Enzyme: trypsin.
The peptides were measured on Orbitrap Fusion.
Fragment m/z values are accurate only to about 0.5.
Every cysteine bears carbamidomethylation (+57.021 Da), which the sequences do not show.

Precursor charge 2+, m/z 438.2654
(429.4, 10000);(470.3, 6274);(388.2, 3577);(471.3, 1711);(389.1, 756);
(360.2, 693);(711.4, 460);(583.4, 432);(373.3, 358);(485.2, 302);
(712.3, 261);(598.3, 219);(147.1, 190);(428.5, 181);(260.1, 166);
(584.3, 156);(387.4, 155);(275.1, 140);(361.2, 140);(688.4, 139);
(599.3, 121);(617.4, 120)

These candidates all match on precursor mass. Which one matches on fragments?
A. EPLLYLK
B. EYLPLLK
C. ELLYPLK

Which one? B, EYLPLLK.

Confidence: high, 99%
Ions assigned: {"y1+": 147.1, "y2+": 260.1, "b2-H2O+": 275.1, "y3+": 373.3, "b3-H2O+": 388.2, "p-H2O++": 429.4, "y4+": 470.3, "y4+ isotope": 471.3, "b4-H2O+": 485.2, "y5+": 583.4, "y5+ isotope": 584.3, "b5-H2O+": 598.3, "b6-H2O+": 711.4, "b6-H2O+ isotope": 712.3}